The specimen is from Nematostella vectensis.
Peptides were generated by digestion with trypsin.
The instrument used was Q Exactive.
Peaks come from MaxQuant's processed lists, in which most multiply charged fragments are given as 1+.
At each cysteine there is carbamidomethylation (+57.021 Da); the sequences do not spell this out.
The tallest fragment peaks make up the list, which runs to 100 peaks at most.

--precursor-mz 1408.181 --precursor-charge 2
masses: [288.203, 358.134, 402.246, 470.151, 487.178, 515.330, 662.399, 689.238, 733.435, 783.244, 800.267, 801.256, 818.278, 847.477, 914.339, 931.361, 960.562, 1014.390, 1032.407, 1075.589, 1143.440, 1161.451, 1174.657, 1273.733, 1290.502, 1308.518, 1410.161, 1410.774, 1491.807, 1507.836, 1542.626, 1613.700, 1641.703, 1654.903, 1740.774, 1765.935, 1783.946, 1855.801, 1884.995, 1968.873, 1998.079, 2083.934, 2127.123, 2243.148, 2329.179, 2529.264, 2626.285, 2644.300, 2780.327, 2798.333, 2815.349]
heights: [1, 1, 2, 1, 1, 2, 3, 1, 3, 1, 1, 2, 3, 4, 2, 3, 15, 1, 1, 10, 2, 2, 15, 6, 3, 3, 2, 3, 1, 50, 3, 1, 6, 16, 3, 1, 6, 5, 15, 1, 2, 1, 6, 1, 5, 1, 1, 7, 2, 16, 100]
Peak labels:
288.203  y2 +IR
402.246  y3 +N
515.330  y4 +L
662.399  y5 +F
733.435  y6 +A
847.477  y7 +N
960.562  y8 +L
1075.589  y9 +D
1174.657  y10 +V
1273.733  y11 +V
1410.774  y12 +H
1507.836  y13 +P
1654.903  y14 +F
1783.946  y15 +E
1884.995  y16 +T
1998.079  y17 +I
2127.123  y18 +E
2329.179  y20 +SD
2529.264  y22 +AE
358.134  b4
487.178  b5 +E
689.238  b7 +SD
818.278  b8 +E
931.361  b9 +I
1032.407  b10 +T
1161.451  b11 +E
1308.518  b12 +F
1542.626  b14 +PH
1641.703  b15 +V
1740.774  b16 +V
1855.801  b17 +D
1968.873  b18 +L
1765.935  y15-H2O
2626.285  y23-NH3
470.151  b5-NH3
800.267  b8-H2O
801.256  b8-NH3
914.339  b9-NH3
1143.440  b11-H2O
1290.502  b12-H2O
1613.700  a15
2815.349  prec
Top hit: GDNAESDEITEFPHVVDLNAFLNIR (very strong)
Bond coverage: 20 of 24; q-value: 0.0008; From protein: ZP domain-containing protein (NEMVEDRAFT_v1g204835, A7S0C8); Taxon: Nematostella vectensis; Observed mass: 2814.347 Da; Order taken from the database: G1-N3, S6-D7, I24-R25